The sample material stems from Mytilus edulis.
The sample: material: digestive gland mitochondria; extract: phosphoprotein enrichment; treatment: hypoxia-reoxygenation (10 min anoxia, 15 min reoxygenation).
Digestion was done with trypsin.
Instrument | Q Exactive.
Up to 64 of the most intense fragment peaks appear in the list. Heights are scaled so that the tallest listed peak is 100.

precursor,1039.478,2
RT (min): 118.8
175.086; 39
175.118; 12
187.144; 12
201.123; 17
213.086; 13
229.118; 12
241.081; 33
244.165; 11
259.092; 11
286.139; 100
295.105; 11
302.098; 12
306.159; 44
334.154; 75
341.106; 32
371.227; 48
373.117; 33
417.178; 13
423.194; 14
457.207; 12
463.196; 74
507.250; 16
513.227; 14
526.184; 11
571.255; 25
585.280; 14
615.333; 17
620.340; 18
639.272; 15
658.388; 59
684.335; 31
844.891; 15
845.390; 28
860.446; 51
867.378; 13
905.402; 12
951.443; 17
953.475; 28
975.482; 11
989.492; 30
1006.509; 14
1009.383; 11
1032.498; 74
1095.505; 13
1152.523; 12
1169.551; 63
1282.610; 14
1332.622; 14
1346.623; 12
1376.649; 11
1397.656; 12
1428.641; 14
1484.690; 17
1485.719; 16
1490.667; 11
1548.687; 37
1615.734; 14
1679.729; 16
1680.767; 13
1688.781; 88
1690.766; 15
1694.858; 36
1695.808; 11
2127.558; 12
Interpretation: IGDIMSDSFNTNVLNM[Oxidation]YK (prob. 0.90)
Elemental formula: C89H140N22O31S2
Calculated mass: 2076.9496 Da
Bond coverage: 7 of 17
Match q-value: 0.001
Source protein: FARP2 (MEDL_32706, A0A8S3SE99)
Residues: 160-177
Protein's organism: Mytilus edulis
Neutral mass: 2076.941 Da
Explained peaks: 286.14 [b(3)]; 457.21 [y(3)]; 507.25 [y(4)-CH4SO]; 571.26 [y(4)]; 620.34 [y(5)-CH4SO]; 684.34 [y(5)]; 1095.51 [y(9)-NH3]; 1346.62 [y(11)]; 1397.66 [y(12)-CH4SO]; 1484.69 [y(13)-CH4SO]; 1490.67 [b(14)-NH3]; 1548.69 [y(13)]; 1615.73 [y(14)-CH4SO]; 1679.73 [y(14)]